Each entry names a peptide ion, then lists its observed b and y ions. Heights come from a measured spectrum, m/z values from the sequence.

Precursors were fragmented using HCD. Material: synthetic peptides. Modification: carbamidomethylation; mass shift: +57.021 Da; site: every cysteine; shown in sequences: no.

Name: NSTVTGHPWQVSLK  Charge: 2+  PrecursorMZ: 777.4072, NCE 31
857.49 / 100 y7
1152.62 / 55 y10
1051.57 / 36 y9
347.23 / 30 y3
697.33 / 28 b7
202.08 / 27 b2
147.11 / 25 y1
1251.68 / 18 y11
676.87 / 15 y12 2+
260.20 / 14 y2
303.13 / 14 b3
446.30 / 14 y4
576.81 / 14 y10 2+
994.55 / 13 y8
1108.52 / 13 b10
626.35 / 11 y11 2+
720.39 / 11 y13 2+
574.36 / 10 y5
1207.59 / 10 b11
760.44 / 8 y6
1294.62 / 7 b12
1352.73 / 6 y12
497.78 / 5 y8 2+
980.46 / 5 b9
503.25 / 4 b5
402.20 / 3 b4
526.29 / 3 y9 2+
554.76 / 3 b10 2+
604.30 / 3 b11 2+
1407.70 / 3 b13
429.25 / 2 y7 2+
560.27 / 2 b6
647.81 / 2 b12 2+
794.38 / 1 b8

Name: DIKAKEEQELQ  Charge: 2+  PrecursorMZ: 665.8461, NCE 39
147.08 / 100 y1
260.16 / 29 y2
428.25 / 18 b4
229.12 / 9 b2
357.21 / 3 b3
685.39 / 3 b6
814.43 / 3 b7
1071.53 / 3 b9
536.27 / 2 b9 2+
556.35 / 2 b5
942.49 / 2 b8
974.48 / 2 y8
1102.57 / 2 y9
471.75 / 1 b8 2+
903.44 / 1 y7

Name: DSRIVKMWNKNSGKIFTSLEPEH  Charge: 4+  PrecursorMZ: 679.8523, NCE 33
156.08 / 100 y1
382.17 / 70 y3
548.96 / 19 b14 3+
586.65 / 16 b15 3+
711.33 / 13 y6
812.38 / 13 y7
822.94 / 12 b14 2+
571.32 / 9 b5
699.41 / 8 b6
511.21 / 7 y4
624.30 / 7 y5
635.68 / 7 b16 3+
959.45 / 7 y8
285.12 / 6 y2
629.84 / 6 b10 2+
730.38 / 5 b12 2+
758.89 / 5 b13 2+
879.48 / 5 b15 2+
359.17 / 4 b3
415.73 / 4 b7 2+
669.36 / 4 b17 3+
830.46 / 4 b7
472.25 / 3 b4
508.77 / 3 b8 2+
698.37 / 3 b18 3+
565.79 / 2 b9 2+
686.86 / 2 b11 2+
729.86 / 2 y13 2+
736.06 / 2 b19 3+
779.08 / 2 b20 3+
793.91 / 2 y14 2+
811.43 / 2 b21 3+
854.44 / 2 b22 3+
1016.53 / 2 b8
1072.53 / 2 y9
953.01 / 1 b16 2+
1130.58 / 1 b9